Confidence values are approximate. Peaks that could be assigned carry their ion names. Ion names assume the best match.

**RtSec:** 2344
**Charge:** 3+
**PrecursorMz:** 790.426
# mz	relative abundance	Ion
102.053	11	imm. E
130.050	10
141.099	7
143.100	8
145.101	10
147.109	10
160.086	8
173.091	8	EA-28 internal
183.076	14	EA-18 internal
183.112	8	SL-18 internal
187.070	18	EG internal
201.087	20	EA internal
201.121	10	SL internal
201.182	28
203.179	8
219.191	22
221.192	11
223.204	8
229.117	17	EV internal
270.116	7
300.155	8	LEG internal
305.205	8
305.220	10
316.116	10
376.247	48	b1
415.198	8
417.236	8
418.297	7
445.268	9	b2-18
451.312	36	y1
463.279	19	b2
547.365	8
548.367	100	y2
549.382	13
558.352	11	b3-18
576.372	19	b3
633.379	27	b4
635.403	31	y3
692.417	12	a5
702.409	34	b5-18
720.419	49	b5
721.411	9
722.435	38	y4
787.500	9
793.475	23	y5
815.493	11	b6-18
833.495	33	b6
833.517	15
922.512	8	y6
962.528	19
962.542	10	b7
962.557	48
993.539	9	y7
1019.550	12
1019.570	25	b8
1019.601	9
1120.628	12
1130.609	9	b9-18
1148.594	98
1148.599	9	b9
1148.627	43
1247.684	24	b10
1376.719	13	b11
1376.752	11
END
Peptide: [iTRAQ8plex]-ASLGSLEGEVEAEASSPK[iTRAQ8plex]
Estimated probability: 0.99
Chemical formula: C87[13C]14H169N25[15N]2O37
Theoretical neutral mass: 2368.2583 Da
Bond coverage: 17 of 17
Precursor neutral mass: 2368.256 Da
Residues whose order the peaks leave open: none

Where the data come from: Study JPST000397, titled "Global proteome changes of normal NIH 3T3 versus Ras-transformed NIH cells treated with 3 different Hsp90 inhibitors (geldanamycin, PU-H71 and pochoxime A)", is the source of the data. Sample: Mus musculus. Conditions of this sample: material: cultured fibroblast cells; time: 24 h treatment; medium: DMEM with 10% fetal bovine serum; mixed in run: normal NIH-3T3 and Ras-transformed NIH-3T3 cells treated with vehicle (DMSO), geldanamycin, PU-H71 or pochoxime A. The sample was digested using trypsin. The peptides were measured on TripleTOF 5600.